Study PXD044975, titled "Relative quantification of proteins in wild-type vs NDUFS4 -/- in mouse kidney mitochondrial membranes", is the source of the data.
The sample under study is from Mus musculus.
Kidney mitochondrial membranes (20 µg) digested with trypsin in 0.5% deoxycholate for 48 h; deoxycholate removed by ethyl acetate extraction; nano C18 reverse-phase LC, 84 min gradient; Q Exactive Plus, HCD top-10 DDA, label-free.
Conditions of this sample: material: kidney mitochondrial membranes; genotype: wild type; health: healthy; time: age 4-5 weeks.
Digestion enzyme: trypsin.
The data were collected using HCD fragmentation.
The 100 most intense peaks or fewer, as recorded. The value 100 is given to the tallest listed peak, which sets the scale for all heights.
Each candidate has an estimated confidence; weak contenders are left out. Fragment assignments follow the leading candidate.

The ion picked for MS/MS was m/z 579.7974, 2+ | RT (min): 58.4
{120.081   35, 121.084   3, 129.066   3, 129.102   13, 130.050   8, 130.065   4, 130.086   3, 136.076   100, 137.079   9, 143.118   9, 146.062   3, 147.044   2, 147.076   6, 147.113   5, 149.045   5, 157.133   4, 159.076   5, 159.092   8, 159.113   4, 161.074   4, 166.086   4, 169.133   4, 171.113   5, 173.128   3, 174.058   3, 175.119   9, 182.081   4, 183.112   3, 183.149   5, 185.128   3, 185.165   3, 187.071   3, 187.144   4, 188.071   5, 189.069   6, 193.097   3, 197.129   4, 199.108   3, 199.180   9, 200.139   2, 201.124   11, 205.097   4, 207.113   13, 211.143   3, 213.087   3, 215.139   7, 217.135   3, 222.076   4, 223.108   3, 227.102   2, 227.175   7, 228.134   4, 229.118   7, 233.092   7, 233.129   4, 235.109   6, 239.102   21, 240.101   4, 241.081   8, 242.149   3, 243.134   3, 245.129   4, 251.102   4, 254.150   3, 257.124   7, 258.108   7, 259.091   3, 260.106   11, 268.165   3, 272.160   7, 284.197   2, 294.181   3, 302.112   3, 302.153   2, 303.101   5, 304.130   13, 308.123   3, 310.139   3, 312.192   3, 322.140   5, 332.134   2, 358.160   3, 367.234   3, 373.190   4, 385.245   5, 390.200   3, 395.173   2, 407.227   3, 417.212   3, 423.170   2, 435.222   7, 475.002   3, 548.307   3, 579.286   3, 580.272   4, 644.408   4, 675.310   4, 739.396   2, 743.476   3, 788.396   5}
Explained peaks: 239.102 is y2 | 310.139 is y3 | 251.102 is b2 | 322.140 is b3 | 435.222 is b4 | 548.307 is b5 | 423.170 is y4-H2O | 233.092 is b2-H2O | 304.130 is b3-H2O | 417.212 is b4-H2O | 223.108 is a2 | 407.227 is a4 | 254.150 is internal SAL-H2O | 260.106 is internal GMA | 272.160 is internal SAL | 284.197 is internal IIG | 302.153 is internal IGM | 373.190 is internal IGMA | 385.245 is internal SALI | 136.076 is imm Y | 137.079 is imm Y M+1
Peptide matches:
- YSALIIGMAYG, probability 80%